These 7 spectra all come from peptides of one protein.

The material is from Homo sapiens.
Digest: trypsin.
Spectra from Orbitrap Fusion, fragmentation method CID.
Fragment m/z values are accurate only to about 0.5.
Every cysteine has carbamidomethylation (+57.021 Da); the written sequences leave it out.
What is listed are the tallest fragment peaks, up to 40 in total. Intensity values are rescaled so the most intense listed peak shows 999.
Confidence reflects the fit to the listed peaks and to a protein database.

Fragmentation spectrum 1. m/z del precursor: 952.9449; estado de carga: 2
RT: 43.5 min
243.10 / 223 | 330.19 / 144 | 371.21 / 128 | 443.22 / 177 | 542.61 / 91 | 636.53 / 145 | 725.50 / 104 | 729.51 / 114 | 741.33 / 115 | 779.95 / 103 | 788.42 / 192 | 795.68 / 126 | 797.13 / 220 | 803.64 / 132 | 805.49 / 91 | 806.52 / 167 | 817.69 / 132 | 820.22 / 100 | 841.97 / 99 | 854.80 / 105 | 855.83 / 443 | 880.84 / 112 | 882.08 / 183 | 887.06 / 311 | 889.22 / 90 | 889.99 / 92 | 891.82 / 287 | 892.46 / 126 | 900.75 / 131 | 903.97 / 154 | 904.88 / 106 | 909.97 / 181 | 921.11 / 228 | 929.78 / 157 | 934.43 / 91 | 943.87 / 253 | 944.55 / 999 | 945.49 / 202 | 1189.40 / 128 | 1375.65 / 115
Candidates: {"RVDVEESEASSSVSISHS": "firm, 99%"}
Assignments: 243.10 (y2) | 330.19 (y3) | 371.21 (b3) | 443.22 (y4) | 788.42 (b15++) | 943.87 (p-H2O++) | 1189.40 (b11) | 1375.65 (b13)

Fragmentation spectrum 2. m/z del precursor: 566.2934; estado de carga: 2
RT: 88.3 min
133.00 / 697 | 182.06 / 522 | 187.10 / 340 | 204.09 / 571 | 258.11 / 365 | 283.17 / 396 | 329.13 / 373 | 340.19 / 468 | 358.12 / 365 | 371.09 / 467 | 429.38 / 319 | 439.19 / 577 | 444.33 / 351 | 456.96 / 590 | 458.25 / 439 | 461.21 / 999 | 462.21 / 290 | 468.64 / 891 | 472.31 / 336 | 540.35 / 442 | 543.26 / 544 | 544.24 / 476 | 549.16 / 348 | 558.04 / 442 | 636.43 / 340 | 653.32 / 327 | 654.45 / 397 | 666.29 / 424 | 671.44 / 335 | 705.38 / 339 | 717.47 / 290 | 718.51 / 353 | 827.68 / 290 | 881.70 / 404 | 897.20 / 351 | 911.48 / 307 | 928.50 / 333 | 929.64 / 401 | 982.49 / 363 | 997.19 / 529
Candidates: {"AGQTVTIWAAN": "firm, 99%"}
Assignments: 133.00 (y1) | 204.09 (y2) | 358.12 (b4) | 439.19 (b5-H2O) | 461.21 (y4) | 462.21 (y4 isotope) | 653.32 (b7-H2O) | 671.44 (b7) | 928.50 (b9)

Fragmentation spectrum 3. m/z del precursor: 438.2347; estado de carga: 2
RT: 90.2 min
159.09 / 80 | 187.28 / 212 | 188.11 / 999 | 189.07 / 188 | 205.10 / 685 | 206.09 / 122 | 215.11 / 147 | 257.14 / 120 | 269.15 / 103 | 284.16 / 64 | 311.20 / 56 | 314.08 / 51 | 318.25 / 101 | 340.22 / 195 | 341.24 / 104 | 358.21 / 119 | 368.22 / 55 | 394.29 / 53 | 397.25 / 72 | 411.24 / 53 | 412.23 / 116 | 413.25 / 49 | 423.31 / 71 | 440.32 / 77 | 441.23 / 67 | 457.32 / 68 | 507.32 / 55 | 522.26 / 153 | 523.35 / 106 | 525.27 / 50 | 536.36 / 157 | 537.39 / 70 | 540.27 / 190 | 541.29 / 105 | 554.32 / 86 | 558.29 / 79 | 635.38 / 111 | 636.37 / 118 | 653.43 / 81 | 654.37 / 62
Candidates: {"AGQTVTIW": "firm, 99%"}
Assignments: 159.09 (immonium W) | 188.11 (y1-NH3) | 205.10 (y1) | 257.14 (b3) | 318.25 (y2) | 340.22 (b4-H2O) | 358.21 (b4) | 440.32 (b5-NH3) | 457.32 (b5) | 540.27 (b6-H2O) | 558.29 (b6) | 653.43 (b7-H2O)

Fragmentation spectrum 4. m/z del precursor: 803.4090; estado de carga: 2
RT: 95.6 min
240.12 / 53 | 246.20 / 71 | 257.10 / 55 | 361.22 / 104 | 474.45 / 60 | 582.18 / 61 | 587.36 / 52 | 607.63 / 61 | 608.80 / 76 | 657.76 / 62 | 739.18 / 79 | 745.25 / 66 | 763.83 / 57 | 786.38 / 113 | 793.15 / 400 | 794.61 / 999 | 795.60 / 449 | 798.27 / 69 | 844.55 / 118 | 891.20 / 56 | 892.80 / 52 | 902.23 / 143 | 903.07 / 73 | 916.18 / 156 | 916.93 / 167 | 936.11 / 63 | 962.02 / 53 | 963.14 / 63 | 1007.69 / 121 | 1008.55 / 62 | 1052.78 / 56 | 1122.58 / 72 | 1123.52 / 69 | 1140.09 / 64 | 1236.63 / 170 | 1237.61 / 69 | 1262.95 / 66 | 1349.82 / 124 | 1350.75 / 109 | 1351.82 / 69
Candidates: {"QQLNDYEQLLDVK": "firm, 99%"}
Assignments: 240.12 (b2-NH3) | 246.20 (y2) | 257.10 (b2) | 361.22 (y3) | 474.45 (y4) | 582.18 (b5-NH3) | 587.36 (y5) | 745.25 (b6-NH3) | 794.61 (p-H2O++) | 844.55 (y7) | 1007.69 (y8) | 1008.55 (y8 isotope) | 1122.58 (y9) | 1236.63 (y10) | 1237.61 (y10 isotope) | 1349.82 (y11) | 1350.75 (y11 isotope)

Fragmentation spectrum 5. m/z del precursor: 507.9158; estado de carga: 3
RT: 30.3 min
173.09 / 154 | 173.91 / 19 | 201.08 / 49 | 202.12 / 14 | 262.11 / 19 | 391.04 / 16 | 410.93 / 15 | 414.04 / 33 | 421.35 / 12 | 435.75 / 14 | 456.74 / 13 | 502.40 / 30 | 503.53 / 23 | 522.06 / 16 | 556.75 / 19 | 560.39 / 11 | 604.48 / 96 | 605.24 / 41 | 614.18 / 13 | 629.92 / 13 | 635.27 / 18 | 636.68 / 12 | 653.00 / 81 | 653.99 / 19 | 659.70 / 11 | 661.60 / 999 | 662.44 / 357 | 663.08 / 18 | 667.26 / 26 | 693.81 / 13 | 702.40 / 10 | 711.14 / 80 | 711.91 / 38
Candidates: {"TVNSAREELMESR": "firm, 99%"}
Assignments: 173.09 (a2) | 201.08 (b2) | 604.48 (y10++) | 653.00 (y11-NH3++) | 661.60 (y11++) | 711.14 (y12++)

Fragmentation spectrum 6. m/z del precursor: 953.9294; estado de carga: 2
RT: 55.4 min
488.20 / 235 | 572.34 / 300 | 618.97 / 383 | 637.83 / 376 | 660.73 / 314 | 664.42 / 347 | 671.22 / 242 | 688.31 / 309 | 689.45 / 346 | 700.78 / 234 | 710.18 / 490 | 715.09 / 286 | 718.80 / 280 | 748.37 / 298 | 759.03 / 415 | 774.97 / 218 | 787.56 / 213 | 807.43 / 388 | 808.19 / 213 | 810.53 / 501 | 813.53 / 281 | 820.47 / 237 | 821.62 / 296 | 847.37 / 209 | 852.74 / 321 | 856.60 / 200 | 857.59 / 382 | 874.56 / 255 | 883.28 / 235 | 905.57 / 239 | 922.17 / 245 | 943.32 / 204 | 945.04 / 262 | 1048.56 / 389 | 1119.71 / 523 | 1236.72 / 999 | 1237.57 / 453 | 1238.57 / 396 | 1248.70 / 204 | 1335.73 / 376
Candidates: {"VDVEESEASSSVSISHSAS": "firm, 99%"}
Assignments: 488.20 (y5) | 572.34 (b5) | 688.31 (y7) | 787.56 (y8) | 847.37 (y17++) | 874.56 (y9) | 945.04 (p-H2O++) | 1048.56 (y11) | 1119.71 (y12) | 1248.70 (y13) | 1335.73 (y14)

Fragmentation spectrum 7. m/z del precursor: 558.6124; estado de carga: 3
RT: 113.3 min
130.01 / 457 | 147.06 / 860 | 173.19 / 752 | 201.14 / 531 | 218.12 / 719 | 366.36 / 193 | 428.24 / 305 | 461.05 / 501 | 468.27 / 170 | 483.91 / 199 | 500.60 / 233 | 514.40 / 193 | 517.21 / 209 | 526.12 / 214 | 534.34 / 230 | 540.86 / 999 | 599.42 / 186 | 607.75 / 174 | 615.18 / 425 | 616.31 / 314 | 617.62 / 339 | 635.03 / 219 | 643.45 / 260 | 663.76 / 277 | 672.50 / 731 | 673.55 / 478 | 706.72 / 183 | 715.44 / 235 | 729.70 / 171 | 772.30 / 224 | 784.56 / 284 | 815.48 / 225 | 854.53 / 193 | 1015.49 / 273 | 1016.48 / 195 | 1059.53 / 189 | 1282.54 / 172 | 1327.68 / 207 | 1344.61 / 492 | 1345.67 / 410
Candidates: {"SLEGDLEDLKDQIAQ": "firm, 99%"}
Assignments: 130.01 (y1-NH3) | 147.06 (y1) | 173.19 (a2) | 201.14 (b2) | 218.12 (y2) | 599.42 (b11-H2O++) | 615.18 (b6) | 672.50 (b12++) | 815.48 (y7) | 1059.53 (y9) | 1327.68 (y12-NH3) | 1344.61 (y12) | 1345.67 (y12 isotope)

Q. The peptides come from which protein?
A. Lamin-B1 (LMNB1, P20700).

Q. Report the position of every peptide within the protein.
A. SLEGDLEDLKDQIAQ (158-172), TVNSAREELMESR (285-297), QQLNDYEQLLDVK (355-367), RVDVEESEASSSVSISHS (418-435), VDVEESEASSSVSISHSAS (419-437), AGQTVTIW (492-499), AGQTVTIWAAN (492-502).

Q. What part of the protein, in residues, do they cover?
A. Covered residues: 72/586 (12%).